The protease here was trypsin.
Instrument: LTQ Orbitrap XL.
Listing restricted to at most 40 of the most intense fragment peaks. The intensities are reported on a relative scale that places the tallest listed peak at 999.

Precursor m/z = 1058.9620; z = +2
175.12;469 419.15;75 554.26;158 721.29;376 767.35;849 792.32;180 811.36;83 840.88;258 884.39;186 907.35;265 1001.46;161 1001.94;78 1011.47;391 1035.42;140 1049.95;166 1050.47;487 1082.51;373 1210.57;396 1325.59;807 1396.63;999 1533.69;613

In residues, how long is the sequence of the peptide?
It has 18 residues.

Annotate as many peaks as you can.
  175.12 y1
  419.15 b4-H2O
  554.26 y4
  721.29 b6
  767.35 y13^2
  792.32 b7
  811.36 y6
  840.88 y14^2
  884.39 y15^2
  907.35 b8
  1001.46 y17^2
  1011.47 y8
  1035.42 b9
  1049.95 precursor-H2O^2
  1082.51 y9
  1210.57 y10
  1325.59 y11
  1396.63 y12
  1533.69 y13

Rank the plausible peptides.
DAYSFHADQASLQETYDR
Match confidence: very strong, 99%

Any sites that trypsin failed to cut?
No missed cleavages.

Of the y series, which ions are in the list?
y1, y4, y6, y8, y9, y10, y11, y12, y13, y14, y15 and y17.